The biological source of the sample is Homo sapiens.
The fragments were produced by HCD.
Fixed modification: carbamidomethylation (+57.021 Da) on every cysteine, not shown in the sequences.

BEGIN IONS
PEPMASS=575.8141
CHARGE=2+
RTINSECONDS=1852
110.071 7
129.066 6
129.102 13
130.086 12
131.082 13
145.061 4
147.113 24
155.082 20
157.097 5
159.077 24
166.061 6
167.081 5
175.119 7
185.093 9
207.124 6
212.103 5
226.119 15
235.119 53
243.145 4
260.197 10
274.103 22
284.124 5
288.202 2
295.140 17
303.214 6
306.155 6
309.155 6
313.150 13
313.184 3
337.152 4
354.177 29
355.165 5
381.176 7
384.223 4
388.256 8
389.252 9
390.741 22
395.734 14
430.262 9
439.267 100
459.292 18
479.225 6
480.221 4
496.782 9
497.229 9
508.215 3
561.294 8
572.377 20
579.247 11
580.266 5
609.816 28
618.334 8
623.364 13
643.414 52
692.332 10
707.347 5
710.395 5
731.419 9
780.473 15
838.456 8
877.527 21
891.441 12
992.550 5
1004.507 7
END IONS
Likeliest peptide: SADPHAIAGALK
Assignment confidence: high, 99%
Modifications: none
Formula: C50H83N15O16
Mass error: -0.5 ppm
Bonds covered: 9 of 11
Protein: Rho GTPase-activating protein 44 (ARHGAP44, Q17R89)
Position in protein: 317-328
Stretches of unproven order: S1-A2, G9-A10
Annotation:
m/z 147.113: y1
m/z 260.197: y2
m/z 388.256: y4
m/z 459.292: y5
m/z 572.377: y6
m/z 643.414: y7
m/z 780.473: y8
m/z 390.741: y8(2+)
m/z 877.527: y9
m/z 439.267: y9(2+)
m/z 992.550: y10
m/z 496.782: y10(2+)
m/z 159.077: b2
m/z 274.103: b3
m/z 508.215: b5
m/z 579.247: b6
m/z 692.332: b7
m/z 891.441: b10
m/z 129.102: y1-18
m/z 130.086: y1-17
m/z 131.082: a2
m/z 480.221: a5
m/z 129.066: int. AG
m/z 207.124: int. PH-28
m/z 235.119: int. PH
m/z 284.124: int. ADP
m/z 306.155: int. PHA
m/z 110.071: imm H